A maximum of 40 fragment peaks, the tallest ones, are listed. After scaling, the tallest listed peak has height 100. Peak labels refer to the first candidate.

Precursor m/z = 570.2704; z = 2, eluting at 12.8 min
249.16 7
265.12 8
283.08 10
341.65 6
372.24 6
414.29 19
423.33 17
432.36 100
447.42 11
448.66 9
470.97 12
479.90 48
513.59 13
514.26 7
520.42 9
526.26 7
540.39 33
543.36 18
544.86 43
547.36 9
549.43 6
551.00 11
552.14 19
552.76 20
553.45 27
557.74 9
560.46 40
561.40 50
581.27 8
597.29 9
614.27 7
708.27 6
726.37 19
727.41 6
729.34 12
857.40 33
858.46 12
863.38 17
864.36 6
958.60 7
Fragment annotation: y_2 +TY = 283.08, y_4 +DK = 526.26, y_5 +A = 597.29, y_6 +E = 726.37, y_7 +H = 863.38, y_7++ = 432.36, b_3 +LYH = 414.29, b_4 +E = 543.36, b_5 +A = 614.27, b_6 +D = 729.34, b_7 +K = 857.40, b_8 +T = 958.60, b_8++ = 479.90, y_2-H2O = 265.12, y_6-H2O = 708.27, y_7-H2O++ = 423.33, a_2 = 249.16, parent-H2O++ = 561.40, y_6 13C = 727.41, b_7 13C = 858.46, y_7 13C = 864.36
Best hit: LYHEADKTY
Match confidence: 0.99
Modified residues: none
Error: -2.8 ppm
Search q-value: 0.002
Protein: TIP41-like protein (TIPRL, O75663)
Position in protein: 201-209
Organism: Homo sapiens

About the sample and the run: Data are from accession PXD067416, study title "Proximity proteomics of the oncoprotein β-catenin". Sample origin: Homo sapiens. Sample details: strain: HEK293T; material: cells, streptavidin pull-down of biotinylated proteins; treatment: biotin; dose: 50 µM biotin; time: 18 h biotin labelling; medium: DMEM with 10% fetal bovine serum. Digestion was done with trypsin. MS2 spectra: CID, acquired on LTQ Orbitrap Velos. Fragment m/z values are accurate only to about 0.5.